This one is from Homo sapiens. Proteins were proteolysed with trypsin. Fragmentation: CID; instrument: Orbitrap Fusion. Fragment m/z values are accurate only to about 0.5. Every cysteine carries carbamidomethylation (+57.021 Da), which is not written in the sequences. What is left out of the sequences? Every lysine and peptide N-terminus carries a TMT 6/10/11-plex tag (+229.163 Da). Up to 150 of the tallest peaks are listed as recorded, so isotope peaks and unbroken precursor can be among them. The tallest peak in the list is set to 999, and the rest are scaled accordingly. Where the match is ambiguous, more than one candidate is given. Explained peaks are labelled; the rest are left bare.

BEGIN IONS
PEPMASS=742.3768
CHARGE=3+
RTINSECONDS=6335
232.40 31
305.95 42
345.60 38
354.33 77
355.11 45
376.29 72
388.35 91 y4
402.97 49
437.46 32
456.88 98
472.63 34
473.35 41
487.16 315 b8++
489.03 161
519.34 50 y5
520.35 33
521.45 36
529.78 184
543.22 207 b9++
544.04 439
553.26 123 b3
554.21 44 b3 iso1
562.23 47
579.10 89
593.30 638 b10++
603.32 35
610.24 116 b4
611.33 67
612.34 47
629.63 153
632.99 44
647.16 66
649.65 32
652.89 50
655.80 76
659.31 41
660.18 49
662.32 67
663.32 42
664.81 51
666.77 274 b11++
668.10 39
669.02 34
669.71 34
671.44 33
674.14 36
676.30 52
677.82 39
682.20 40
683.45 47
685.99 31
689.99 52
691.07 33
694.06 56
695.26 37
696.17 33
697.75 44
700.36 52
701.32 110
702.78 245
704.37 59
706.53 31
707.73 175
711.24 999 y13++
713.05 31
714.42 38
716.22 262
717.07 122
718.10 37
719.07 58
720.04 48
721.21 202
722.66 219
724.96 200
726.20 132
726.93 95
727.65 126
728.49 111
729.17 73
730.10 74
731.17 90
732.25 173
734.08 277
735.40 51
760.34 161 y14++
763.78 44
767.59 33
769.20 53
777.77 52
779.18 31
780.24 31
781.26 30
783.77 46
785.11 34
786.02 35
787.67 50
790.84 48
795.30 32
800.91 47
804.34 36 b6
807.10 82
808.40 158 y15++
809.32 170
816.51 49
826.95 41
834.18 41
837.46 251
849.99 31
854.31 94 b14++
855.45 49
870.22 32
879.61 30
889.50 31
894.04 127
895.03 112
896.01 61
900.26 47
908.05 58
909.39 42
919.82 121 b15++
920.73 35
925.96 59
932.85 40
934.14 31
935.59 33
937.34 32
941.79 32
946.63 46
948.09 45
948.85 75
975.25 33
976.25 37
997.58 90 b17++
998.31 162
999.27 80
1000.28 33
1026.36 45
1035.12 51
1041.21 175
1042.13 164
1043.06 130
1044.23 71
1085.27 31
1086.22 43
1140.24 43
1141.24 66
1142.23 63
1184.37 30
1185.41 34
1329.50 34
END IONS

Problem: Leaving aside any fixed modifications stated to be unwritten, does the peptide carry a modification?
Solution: No reportable modification.

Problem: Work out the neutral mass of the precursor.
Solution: By the relation M = (m/z − 1.00728) × 3, M is 2224.109 Da.

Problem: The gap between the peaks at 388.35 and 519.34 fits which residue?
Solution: They sit 130.99 apart, and that matches methionine (M) (residue mass 131.04).

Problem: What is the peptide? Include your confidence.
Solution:
* DAHGPPPALVFSCQMGVGR, 0.99

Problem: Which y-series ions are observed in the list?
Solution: y4, y5, y13, y14 and y15.